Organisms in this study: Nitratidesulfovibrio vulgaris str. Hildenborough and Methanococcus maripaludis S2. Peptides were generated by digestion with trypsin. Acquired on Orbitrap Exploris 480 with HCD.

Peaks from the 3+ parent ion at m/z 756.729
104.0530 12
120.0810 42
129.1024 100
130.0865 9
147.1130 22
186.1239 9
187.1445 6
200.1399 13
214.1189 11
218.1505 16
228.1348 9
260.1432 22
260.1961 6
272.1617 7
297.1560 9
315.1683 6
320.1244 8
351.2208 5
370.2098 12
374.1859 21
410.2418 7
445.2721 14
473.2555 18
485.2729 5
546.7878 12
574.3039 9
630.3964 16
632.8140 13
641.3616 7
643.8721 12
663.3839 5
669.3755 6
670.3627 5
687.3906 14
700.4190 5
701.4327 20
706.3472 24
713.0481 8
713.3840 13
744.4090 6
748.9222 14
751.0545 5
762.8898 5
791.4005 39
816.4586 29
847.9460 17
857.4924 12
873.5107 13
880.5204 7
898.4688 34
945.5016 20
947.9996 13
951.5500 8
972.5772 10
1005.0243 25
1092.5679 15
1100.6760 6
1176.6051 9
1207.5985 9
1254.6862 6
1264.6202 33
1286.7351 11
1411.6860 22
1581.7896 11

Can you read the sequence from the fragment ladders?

Since the precursor at m/z 756.729 has charge 3+, its neutral mass is 2267.165 Da.

Starting from water plus a proton (19.018), the y series reads from the C-terminus:
y1 147.1130: +128.0952 = K
y2 218.1505: +71.0375 = A
y ion 630.3964: +412.2459 = a stretch of undetermined residues
y ion 701.4327: +71.0363 = A
y ion 816.4586: +115.0259 = D
y ion 945.5016: +129.0430 = E
y ion 1092.5679: +147.0663 = F
y ion 1207.5985: +115.0306 = D
y ion 1264.6202: +57.0217 = G
y ion 1411.6860: +147.0658 = F
y ion 1581.7896: +170.1036 = tentatively A + V, or G + L/I, order unknown
What is left from the last y ion to MH+: 686.38 = a stretch of undetermined residues

b series, read from the N-terminus, starting from a proton (1.007):
b2 260.1432: +259.1359 = tentatively K + M, order unknown
b3 374.1859: +114.0427 = N
b4 473.2555: +99.0696 = V
b5 574.3039: +101.0484 = T
b6 687.3906: +113.0867 = L/I
b7 744.4090: +57.0184 = G
b8 857.4924: +113.0834 = L/I
b ion 1176.6051: +319.1127 = a stretch of undetermined residues

Putting the steps together: {259.1359}NVTLGLFGDFEDA{412.2459}AK. This is not a full sequence. I and L are not distinguished.

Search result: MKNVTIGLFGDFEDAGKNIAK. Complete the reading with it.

Gap 259.1359 -> MK (259.135)
Gap 412.2459 -> GKNI (412.243)
Its calculated mass is 2267.162 Da, and the precursor gives 2267.165.

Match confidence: almost certain
Explained peaks: 147.1130 [y1]; 218.1505 [y2]; 630.3964 [y6]; 701.4327 [y7]; 351.2208 [y7^2+]; 816.4586 [y8]; 945.5016 [y9]; 1092.5679 [y10]; 546.7878 [y10^2+]; 1207.5985 [y11]; 1264.6202 [y12]; 632.8140 [y12^2+]; 1411.6860 [y13]; 706.3472 [y13^2+]; 762.8898 [y14^2+]; 1581.7896 [y15]; 791.4005 [y15^2+]; 847.9460 [y16^2+]; 898.4688 [y17^2+]; 947.9996 [y18^2+]; 1005.0243 [y19^2+]; 713.0481 [y20^3+]; 260.1432 [b2]; 374.1859 [b3]; 473.2555 [b4]; 574.3039 [b5]; 687.3906 [b6]; 744.4090 [b7]; 857.4924 [b8]; 1176.6051 [b11]; 129.1024 [y1-18]; 130.0865 [y1-17]; 200.1399 [y2-18]; 669.3755 [b6-18]; 670.3627 [b6-17]; 751.0545 [prec-17^3+]; 186.1239 [internal-GK]; 214.1189 [internal-NV]; 228.1348 [internal-NI]; 272.1617 [internal-TIG]; 297.1560 [internal-NVT-18]; 315.1683 [internal-NVT]; 320.1244 [internal-FGD]; 104.0530 [Imm-M]; 120.0810 [Imm-F]; 713.3840 [y20^3+ isotope]